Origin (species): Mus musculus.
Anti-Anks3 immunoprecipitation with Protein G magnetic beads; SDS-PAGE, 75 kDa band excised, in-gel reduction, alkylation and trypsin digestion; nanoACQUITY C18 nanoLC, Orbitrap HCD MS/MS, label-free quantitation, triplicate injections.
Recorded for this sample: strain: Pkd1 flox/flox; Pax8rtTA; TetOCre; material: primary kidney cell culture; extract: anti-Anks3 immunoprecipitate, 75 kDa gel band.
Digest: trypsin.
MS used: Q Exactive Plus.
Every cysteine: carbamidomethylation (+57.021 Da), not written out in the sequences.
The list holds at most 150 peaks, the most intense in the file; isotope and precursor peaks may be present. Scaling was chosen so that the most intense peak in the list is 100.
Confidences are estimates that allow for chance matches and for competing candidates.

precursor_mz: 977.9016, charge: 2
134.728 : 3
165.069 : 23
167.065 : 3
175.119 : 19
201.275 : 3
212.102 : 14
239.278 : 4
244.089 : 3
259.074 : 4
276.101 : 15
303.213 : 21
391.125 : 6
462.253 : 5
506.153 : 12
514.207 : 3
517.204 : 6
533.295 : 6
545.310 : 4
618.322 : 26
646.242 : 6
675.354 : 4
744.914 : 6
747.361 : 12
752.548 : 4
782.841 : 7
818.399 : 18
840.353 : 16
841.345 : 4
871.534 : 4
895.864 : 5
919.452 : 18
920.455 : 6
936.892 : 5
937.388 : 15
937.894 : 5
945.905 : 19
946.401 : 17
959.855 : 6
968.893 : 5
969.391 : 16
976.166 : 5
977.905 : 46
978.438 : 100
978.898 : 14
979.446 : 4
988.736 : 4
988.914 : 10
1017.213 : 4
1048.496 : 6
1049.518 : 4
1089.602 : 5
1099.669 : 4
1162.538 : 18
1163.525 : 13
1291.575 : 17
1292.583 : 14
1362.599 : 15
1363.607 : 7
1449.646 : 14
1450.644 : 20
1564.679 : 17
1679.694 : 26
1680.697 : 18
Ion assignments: [(977.905, "prec(2+)"), (1679.694, "y15"), (618.322, "y5"), (303.213, "y2"), (1450.644, "y13 iso1"), (175.119, "y1"), (945.905, "prec-CH4SO(2+)"), (818.399, "y7"), (1162.538, "y10"), (919.452, "y8"), (1680.697, "y15 iso1"), (1291.575, "y11"), (946.401, "prec-CH4SO(2+) iso1"), (1564.679, "y14"), (969.391, "prec-NH3(2+)"), (840.353, "y15(2+)"), (276.101, "b2"), (1362.599, "y12"), (1449.646, "y13"), (212.102, "b2-CH4SO"), (1292.583, "y11 iso1"), (747.361, "y6"), (506.153, "b4"), (1363.607, "y12 iso1"), (782.841, "y14(2+)"), (920.455, "y8 iso1"), (1048.496, "y9"), (391.125, "b3"), (895.864, "y16-NH3(2+)"), (968.893, "prec-H2O(2+)"), (259.074, "b2-NH3")]
Call: M[+15.9949]QN[+0.9840]DSAENETAEGEEKR
Posterior probability: 99%
Other candidates: nothing close
Modified residues: oxidation on M1 and deamidation on N3 | Chemical formula: C74H119N23O37S | Monoisotopic mass: 1953.7858 Da | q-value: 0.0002 | Protein: Caldesmon 1 (Cald1, E9QA15) | Location: 137-153 | Precursor neutral mass: 1953.789 Da | Residues whose order the peaks leave open: M1-Q2, G13-E15